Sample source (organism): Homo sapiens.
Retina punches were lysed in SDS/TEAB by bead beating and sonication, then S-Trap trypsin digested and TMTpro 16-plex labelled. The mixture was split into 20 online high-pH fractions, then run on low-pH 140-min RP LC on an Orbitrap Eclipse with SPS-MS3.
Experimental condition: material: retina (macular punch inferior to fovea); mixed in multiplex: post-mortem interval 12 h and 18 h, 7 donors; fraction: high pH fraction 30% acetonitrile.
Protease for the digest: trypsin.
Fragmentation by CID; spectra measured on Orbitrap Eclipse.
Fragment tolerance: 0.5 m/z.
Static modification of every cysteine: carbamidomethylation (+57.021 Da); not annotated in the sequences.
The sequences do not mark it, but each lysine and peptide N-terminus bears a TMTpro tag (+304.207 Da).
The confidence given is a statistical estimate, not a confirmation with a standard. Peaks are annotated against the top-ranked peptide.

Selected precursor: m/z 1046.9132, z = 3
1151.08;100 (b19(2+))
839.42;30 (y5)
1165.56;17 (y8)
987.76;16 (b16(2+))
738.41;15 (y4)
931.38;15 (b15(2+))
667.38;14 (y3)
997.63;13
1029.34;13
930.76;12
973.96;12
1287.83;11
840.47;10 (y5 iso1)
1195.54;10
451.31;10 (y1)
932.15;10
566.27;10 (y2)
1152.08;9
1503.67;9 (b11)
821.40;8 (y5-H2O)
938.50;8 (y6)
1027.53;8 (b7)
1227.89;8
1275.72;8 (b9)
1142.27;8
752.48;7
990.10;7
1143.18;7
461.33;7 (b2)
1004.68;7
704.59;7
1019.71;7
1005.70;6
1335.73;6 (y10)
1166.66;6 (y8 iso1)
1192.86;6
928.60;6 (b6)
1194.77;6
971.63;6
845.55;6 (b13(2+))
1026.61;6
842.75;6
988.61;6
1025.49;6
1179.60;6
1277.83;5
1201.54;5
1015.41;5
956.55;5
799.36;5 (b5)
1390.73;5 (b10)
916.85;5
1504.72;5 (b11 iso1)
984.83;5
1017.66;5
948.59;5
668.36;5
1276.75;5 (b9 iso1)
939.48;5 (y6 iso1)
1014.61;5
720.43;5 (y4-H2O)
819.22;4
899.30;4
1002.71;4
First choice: GVPQIEVTFDIDANGILNVTATDK (firm)
Calculated mass: 3137.7105 Da
Matched intensity: 56%
Backbone bonds with an ion: 17 of 23
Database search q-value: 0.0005
Measured neutral mass: 3137.718 Da